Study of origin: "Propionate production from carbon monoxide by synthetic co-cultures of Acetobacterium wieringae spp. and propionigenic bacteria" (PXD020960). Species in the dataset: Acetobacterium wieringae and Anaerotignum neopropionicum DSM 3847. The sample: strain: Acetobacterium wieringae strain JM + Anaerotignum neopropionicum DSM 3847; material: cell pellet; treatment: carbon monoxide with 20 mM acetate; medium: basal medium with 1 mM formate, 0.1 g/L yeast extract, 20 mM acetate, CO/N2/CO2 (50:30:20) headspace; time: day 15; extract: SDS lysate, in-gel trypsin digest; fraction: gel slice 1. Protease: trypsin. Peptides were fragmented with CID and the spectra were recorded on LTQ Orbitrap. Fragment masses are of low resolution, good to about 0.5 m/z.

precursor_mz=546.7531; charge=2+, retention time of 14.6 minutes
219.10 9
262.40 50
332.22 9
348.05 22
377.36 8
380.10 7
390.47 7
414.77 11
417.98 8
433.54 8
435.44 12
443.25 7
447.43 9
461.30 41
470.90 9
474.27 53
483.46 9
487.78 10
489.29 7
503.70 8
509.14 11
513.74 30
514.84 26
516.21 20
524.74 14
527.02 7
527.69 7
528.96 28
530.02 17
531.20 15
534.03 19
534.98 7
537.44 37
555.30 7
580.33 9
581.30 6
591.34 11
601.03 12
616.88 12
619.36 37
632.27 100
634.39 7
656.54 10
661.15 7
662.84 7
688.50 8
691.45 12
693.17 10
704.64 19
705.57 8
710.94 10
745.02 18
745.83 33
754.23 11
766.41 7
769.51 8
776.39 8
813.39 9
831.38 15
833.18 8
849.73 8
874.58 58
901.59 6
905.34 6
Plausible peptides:
1) AM(+15.99)EISAPDSR - almost certain
PTMs: oxidation on M2 | Elemental formula: C43H73N13O18S | Calculated mass: 1091.4917 Da | Share of listed intensity explained: 43% | Cleavages seen: 6 of 9 | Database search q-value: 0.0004 | From protein: Acetate kinase (ackA, A0A136WBA6) | Protein's organism: Anaerotignum neopropionicum | Measured neutral mass: 1091.492 Da | Order not fixed by the main ion series: A1-M2, S5-A6, S9-R10
Explained peaks: 219.10 -> b2, 262.40 -> y2, 348.05 -> b3, 377.36 -> y3, 443.25 -> b4-H2O, 461.30 -> b4, 474.27 -> y4, 537.44 -> precursor-H2O++, 619.36 -> b6, 632.27 -> y6, 813.39 -> b8-H2O, 831.38 -> b8, 874.58 -> y8